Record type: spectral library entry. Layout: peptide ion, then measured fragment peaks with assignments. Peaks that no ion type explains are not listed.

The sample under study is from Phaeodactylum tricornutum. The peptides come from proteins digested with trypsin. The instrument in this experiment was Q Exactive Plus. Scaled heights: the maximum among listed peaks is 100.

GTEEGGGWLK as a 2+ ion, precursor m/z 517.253
74.060	8	imm(T)
84.045	13	imm(E-H2O)
84.081	11	imm(K-NH3)
86.097	100	imm(L/I)
102.055	28	imm(E)
129.102	15	y1-H2O+
130.086	11	y1-NH3+
131.081	20	a2+
141.065	21	b2-H2O+
147.112	24	y1+
159.076	15	b2+
159.091	10	imm(W)
203.102	4	internal TE-CO
213.086	6	internal TE-H2O
231.096	5	internal TE
241.081	7	internal EE-H2O
242.184	3	y2-H2O+
259.091	4	internal EE
260.196	21	y2+
270.107	11	b3-H2O+
358.149	5	internal GGGW
446.274	3	y3+
503.294	4	y4+
560.317	5	y5+
617.337	28	y6+
728.372	5	y7-H2O+
746.378	13	y7+
857.408	3	y8-H2O+
875.421	7	y8+
How sure: 99%

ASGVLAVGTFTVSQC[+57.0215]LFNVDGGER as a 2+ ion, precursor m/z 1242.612
175.118	31	y1+
198.086	9	b3-H2O+
284.198	9	internal VLA
287.171	14	a4+
304.162	9	y2+
315.165	34	b4+
410.238	13	b5-H2O+
418.204	100	y4+
428.249	36	b5+
471.289	13	a6+
499.287	31	b6+
533.226	30	y5+
746.337	9	y7+
893.408	18	y8+
1166.527	11	y10+
1381.614	61	y12+
1480.675	11	y13+
1581.730	33	y14+
1582.738	37	y14+ isotope
1829.848	28	y16+
1868.853	11	y17-H2O+
1886.884	91	y17+
1985.932	14	y18+
How sure: 99%

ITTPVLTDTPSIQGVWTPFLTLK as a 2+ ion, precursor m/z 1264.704
185.092	5	internal PS
197.128	50	b2-H2O+
199.107	6	internal TP
215.138	10	b2+
245.128	7	internal PF
260.196	6	y2+
298.175	37	b3-H2O+
310.212	36	internal PVL
358.211	6	internal PFL
361.243	16	y3+
399.224	12	internal TTPV
411.260	20	internal TPVL
431.213	7	internal LTDT
459.259	7	internal TPFL
474.327	10	y4+
494.296	20	b5-H2O+
512.307	17	b5+
526.286	28	internal PVLTD
572.343	6	internal PFLTL
582.325	7	internal PSIQGV
607.381	13	b6-H2O+
627.335	21	internal PVLTDT
718.449	100	y6+
819.497	32	y7+
841.463	9	b8+
924.501	8	b9-H2O+
942.504	7	b9+
1005.576	39	y8+
1104.642	6	y9+
1161.668	28	y10+
1272.703	13	y11-NH3+
1289.728	20	y11+
1402.807	7	y12+
1569.870	7	y14-NH3+
1586.895	78	y14+
1687.943	19	y15+
1802.966	17	y16+
1904.035	23	y17+
2017.113	11	y18+
How sure: 99%

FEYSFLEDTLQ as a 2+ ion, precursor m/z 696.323
242.148	6	y2-H2O+
243.132	25	y2-NH3+
249.122	56	a2+
260.159	68	y2+
277.117	100	b2+
328.113	23	internal EDT-H2O
346.120	17	internal EDT
348.190	8	internal SFL
358.159	10	internal LED
390.201	9	internal FLE
440.176	19	b3+
459.208	29	y4-NH3+
476.234	6	y4+
509.197	19	b4-H2O+
527.209	9	b4+
656.263	10	b5-H2O+
769.346	8	b6-H2O+
787.374	11	b6+
How sure: 99%